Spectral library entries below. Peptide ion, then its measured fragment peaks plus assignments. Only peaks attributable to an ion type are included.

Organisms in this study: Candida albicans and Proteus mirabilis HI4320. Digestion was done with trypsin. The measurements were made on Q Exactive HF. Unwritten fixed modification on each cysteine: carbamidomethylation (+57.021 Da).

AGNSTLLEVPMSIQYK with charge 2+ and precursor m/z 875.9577
<peaks>
129.102   208 (y1-H2O)
130.086   96 (y1-NH3)
136.076   318 (imm. Y)
147.113   236 (y1)
172.072   79 (int GN)
197.129   111 (int VP)
229.099   114 (int PM)
243.108   250 (b3)
243.134   98 (int LE)
259.103   82 (int GNS)
298.122   171 (int PMS-H2O)
310.176   148 (y2)
311.172   129 (int SIQ-H2O)
312.132   83 (b4-H2O)
316.132   356 (int PMS)
329.182   109 (int SIQ)
330.140   109 (b4)
420.224   189 (y3-H2O)
421.209   317 (y3-NH3)
429.216   178 (int PMSI)
438.239   298 (y3)
526.264   77 (b6-H2O)
551.317   153 (y4)
557.271   263 (int PMSIQ)
638.347   213 (y5)
769.382   106 (y6)
849.417   84 (y7-NH3)
866.443   1000 (y7)
965.512   224 (y8)
1094.558   125 (y9)
1207.628   132 (y10)
</peaks>
Probability correct: 99%